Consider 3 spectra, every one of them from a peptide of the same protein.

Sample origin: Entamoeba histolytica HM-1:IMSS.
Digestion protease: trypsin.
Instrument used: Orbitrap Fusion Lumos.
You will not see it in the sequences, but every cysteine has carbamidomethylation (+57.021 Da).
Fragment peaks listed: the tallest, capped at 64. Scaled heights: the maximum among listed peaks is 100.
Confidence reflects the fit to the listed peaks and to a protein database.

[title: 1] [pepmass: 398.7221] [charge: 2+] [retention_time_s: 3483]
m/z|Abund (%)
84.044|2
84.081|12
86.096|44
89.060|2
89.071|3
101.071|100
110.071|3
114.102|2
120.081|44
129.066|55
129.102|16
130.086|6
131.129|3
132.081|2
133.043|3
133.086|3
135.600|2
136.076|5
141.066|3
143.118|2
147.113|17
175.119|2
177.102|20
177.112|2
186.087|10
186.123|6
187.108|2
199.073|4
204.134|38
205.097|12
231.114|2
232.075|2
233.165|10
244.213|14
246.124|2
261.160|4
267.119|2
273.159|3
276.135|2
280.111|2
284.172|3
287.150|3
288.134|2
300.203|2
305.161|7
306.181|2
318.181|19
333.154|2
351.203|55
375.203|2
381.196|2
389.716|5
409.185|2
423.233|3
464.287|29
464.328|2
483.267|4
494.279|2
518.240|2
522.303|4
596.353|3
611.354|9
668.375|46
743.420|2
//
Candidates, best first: {"GAGFIFGK": "confident"}
Peak identities: 84.081 = immonium K-17, 86.096 = immonium L/I, 101.071 = a2, 120.081 = immonium F, 129.066 = b2, 129.102 = y1-18, 130.086 = y1-17, 147.113 = y1, 177.102 = internal GF-28, 186.087 = b3, 186.123 = y2-18, 187.108 = y2-17, 204.134 = y2, 205.097 = internal GF, 233.165 = internal FI-28, 261.160 = internal FI, 276.135 = internal AGF, 305.161 = a4, 306.181 = y5^2, 318.181 = internal GFI, 333.154 = b4, 351.203 = y3, 389.716 = precursor-18^2, 464.287 = y4, 611.354 = y5, 668.375 = y6

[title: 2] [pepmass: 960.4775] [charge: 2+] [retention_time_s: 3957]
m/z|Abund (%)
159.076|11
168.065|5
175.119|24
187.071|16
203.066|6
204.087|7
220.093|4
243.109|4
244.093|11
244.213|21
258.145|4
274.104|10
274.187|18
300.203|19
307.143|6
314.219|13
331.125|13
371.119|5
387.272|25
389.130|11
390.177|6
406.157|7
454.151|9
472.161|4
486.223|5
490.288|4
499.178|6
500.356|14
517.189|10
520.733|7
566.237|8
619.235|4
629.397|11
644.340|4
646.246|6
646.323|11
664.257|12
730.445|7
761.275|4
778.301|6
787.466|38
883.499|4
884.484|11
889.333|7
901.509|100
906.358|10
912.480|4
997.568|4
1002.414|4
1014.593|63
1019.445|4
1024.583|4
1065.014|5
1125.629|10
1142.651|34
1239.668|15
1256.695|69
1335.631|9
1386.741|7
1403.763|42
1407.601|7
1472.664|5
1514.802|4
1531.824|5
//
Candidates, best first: {"DASDQFNQINGTEIIVR": "confident"}
Peak identities: 159.076 = a2, 175.119 = y1, 187.071 = b2, 203.066 = internal SD, 243.109 = internal NQ, 244.093 = internal DQ, 274.104 = b3, 274.187 = y2, 331.125 = internal SDQ, 371.119 = b4-18, 387.272 = y3, 389.130 = b4, 390.177 = internal QFN, 499.178 = b5-18, 500.356 = y4, 517.189 = b5, 629.397 = y5, 646.246 = b6-18, 664.257 = b6, 730.445 = y6, 761.275 = b7-17, 778.301 = b7, 787.466 = y7, 883.499 = y8-18, 884.484 = y8-17, 889.333 = b8-17, 901.509 = y8, 906.358 = b8, 997.568 = y9-17, 1002.414 = b9-17, 1014.593 = y9, 1019.445 = b9, 1125.629 = y10-17, 1142.651 = y10, 1239.668 = y11-17, 1256.695 = y11, 1386.741 = y12-17, 1403.763 = y12, 1514.802 = y13-17, 1531.824 = y13

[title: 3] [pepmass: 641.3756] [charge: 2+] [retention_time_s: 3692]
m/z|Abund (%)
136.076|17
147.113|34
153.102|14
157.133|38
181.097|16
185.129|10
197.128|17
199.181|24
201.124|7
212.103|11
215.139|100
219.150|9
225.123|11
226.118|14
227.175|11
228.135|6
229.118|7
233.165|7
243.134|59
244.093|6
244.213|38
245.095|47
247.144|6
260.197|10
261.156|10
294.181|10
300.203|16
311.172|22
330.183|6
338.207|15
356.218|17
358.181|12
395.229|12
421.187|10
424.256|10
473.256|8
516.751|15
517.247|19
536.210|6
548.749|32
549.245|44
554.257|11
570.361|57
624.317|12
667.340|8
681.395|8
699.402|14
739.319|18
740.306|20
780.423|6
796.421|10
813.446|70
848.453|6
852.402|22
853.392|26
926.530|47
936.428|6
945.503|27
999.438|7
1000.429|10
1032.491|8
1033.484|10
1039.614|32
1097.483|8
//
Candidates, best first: {"EILLNEPNVIK": "confident"}
Peak identities: 147.113 = y1, 215.139 = a2, 225.123 = b2-18, 243.134 = b2, 260.197 = y2, 311.172 = internal PNV, 338.207 = b3-18, 356.218 = b3, 424.256 = internal PNVI, 570.361 = y5, 681.395 = y6-18, 699.402 = y6, 796.421 = y7-17, 813.446 = y7, 926.530 = y8, 1039.614 = y9
Looks chimeric with: ALPM(+15.99)LGFNCNK, charge 2, m/z 640.81; its peaks: 185.129 = b2, 261.156 = y2, 421.187 = y3, 739.319 = y6, 852.402 = y7, 999.438 = y8

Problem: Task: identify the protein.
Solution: Serine/threonine-protein phosphatase (EHI_011950, C4LTI9).

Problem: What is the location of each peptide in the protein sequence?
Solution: EILLNEPNVIK (36-46), GAGFIFGK (214-221), DASDQFNQINGTEIIVR (222-238).

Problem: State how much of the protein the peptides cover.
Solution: Coverage: 36 of 309 residues, 12%.